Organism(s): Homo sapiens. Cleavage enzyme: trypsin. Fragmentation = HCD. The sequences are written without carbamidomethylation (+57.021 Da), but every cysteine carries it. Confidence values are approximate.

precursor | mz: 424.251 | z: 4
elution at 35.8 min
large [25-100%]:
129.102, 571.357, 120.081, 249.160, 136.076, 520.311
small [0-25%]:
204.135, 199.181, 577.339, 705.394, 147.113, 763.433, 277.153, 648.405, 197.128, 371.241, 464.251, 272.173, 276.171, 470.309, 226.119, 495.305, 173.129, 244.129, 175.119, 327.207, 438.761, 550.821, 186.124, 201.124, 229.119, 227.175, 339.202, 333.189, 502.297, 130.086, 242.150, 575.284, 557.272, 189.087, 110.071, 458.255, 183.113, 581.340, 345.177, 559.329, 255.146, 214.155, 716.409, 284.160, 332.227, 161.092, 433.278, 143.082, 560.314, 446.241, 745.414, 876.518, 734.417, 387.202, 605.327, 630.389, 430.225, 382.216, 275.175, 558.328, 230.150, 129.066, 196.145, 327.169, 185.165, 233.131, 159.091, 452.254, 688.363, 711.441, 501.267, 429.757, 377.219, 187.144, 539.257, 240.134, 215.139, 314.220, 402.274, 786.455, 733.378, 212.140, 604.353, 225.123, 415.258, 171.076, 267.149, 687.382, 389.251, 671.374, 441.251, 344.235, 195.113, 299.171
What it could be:
1. FKTSLQILDKSTKGK - 99%
PTMs: none | Calculated monoisotopic mass: 1692.9774 Da | Protein match: Ribitol-5-phosphate xylosyltransferase 1 (RXYLT1, Q9Y2B1) | Precursor neutral mass: 1692.975 Da | Residues whose order the peaks leave open: F1-K2
Ion assignments: 129.102: y1-H2O | 120.081: imm F | 520.311: y5 | 204.135: y2 | 577.339: b5 | 705.394: b6 | 147.113: y1 | 763.433: y7 | 648.405: y6 | 464.251: b4 | 276.171: b2 | 495.305: y9++ | 438.761: y8++ | 550.821: y10-NH3++ | 186.124: y2-H2O | 502.297: y5-H2O | 130.086: y1-NH3 | 559.329: y10++ | 255.146: y7+++ | 332.227: y3 | 433.278: y4 | 560.314: b5-NH3 | 446.241: b4-H2O | 745.414: y7-H2O | 876.518: y8 | 630.389: y6-H2O | 382.216: y7++ | 688.363: b6-NH3 | 429.757: y8-H2O++ | 377.219: b3 | 314.220: y3-H2O | 687.382: b6-H2O